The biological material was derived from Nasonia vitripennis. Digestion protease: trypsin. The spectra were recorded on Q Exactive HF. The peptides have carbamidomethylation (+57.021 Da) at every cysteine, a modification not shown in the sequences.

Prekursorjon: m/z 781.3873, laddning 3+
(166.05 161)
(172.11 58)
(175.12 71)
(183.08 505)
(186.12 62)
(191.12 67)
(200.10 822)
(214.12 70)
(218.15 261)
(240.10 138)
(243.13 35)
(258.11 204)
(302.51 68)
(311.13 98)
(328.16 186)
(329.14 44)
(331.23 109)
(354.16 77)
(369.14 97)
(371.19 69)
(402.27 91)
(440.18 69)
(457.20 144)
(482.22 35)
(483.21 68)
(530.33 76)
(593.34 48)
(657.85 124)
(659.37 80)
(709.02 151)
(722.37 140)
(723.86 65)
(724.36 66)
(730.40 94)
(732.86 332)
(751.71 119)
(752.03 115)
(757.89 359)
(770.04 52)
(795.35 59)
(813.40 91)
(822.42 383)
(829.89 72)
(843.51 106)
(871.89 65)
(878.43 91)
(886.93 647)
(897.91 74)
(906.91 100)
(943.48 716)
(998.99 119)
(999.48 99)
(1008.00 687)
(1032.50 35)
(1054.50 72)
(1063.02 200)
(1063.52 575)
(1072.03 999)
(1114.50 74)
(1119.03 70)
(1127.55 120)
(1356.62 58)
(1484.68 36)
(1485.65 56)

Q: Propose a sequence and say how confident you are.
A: {"AQQELEEAEERADLAEQAIAK": "very high"}

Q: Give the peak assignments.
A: 1072.03 y19++; 200.10 b2; 943.48 y17++; 1008.00 y18++; 886.93 y16++; 1063.52 y19-NH3++; 183.08 b2-NH3; 822.42 y15++; 757.89 y14++; 218.15 y2; 258.11 internal-QE; 328.16 b3; 457.20 b4; 722.37 y13++; 240.10 internal-QE-H2O; 657.85 y12++; 1127.55 y20-NH3++; 998.99 y18-H2O++; 331.23 y3; 906.91 b16++; 999.48 y18-NH3++; 311.13 b3-NH3; 730.40 y7; 402.27 y4; 878.43 y16-NH3++; 813.40 y15-H2O++; 659.37 y6; 530.33 y5; 897.91 b16-H2O++; 1054.50 b19-NH3++; 440.18 b4-NH3; 371.19 internal-QEL; 172.11 a2; 593.34 y11++; 243.13 internal-EL

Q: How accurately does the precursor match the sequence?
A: The expected m/z is 781.3872, making the error +0.1 ppm.

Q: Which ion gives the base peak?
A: Peak m/z 1072.03 -> y19++: the last 19 residues (QELEEAEERADLAEQAIAK), charge 2+.

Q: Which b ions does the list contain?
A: b2, b3, b4 and b16.

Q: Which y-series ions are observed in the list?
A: y2, y3, y4, y5, y6, y7, y11, y12, y13, y14, y15, y16, y17, y18 and y19.